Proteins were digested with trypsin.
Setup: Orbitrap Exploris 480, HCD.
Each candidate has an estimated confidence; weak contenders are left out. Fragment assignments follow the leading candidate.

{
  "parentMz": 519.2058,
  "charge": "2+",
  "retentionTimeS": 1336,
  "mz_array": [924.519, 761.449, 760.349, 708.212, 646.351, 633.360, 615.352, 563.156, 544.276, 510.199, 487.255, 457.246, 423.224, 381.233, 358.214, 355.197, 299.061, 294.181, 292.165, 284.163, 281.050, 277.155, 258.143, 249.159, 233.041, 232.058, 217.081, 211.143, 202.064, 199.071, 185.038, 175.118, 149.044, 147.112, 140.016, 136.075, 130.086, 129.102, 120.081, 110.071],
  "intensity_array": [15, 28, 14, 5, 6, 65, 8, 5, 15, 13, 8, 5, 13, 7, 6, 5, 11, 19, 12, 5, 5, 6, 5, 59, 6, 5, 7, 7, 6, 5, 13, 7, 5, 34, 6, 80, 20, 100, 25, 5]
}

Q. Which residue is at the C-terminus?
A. K, that is, lysine.

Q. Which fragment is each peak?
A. 129.102: y1-18, 136.075: imm. Y, 147.112: y1, 120.081: imm. F, 130.086: y1-17, 294.181: y2, 544.276: y4, 760.349: y6, 510.199: precursor-18^2+, 277.155: y2-17, 563.156: b5-18, 457.246: y3

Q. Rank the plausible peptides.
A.
1. QC(+45.99)SESYFK | almost certain, 99%

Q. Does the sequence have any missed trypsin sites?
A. None.

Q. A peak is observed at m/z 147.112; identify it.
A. Peak m/z 147.112 -> y1: the last residue (K), charge 1+.